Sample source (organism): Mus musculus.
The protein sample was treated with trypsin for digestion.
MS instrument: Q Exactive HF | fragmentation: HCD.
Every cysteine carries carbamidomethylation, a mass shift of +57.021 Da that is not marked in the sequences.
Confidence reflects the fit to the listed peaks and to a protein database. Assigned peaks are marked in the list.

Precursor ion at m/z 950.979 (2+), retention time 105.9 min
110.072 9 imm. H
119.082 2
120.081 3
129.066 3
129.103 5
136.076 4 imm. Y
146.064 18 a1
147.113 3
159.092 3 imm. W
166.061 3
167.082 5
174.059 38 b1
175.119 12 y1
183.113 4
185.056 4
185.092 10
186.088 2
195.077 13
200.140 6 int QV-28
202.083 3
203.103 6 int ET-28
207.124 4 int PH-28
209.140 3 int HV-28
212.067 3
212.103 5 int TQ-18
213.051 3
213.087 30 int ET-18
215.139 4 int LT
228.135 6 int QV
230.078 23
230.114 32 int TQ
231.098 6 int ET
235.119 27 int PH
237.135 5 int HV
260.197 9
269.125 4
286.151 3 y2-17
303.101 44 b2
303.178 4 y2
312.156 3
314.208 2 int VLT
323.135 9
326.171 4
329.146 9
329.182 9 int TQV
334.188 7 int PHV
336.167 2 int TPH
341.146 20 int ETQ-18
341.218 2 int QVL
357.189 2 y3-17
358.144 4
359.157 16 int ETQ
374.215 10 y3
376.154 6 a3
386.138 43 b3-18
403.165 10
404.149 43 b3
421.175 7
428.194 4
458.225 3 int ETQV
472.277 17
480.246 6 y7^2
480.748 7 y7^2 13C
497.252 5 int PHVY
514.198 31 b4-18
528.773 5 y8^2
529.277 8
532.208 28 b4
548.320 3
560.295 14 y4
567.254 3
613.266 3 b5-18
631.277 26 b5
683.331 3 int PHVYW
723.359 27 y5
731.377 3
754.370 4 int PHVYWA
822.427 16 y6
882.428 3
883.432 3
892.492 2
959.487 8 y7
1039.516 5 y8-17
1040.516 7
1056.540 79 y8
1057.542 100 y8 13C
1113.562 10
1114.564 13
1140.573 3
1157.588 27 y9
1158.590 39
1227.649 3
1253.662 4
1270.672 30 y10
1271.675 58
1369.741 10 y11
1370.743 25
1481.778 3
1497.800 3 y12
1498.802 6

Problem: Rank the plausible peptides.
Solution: [Acetyl]-METQVLTPHVYWAQR [99%]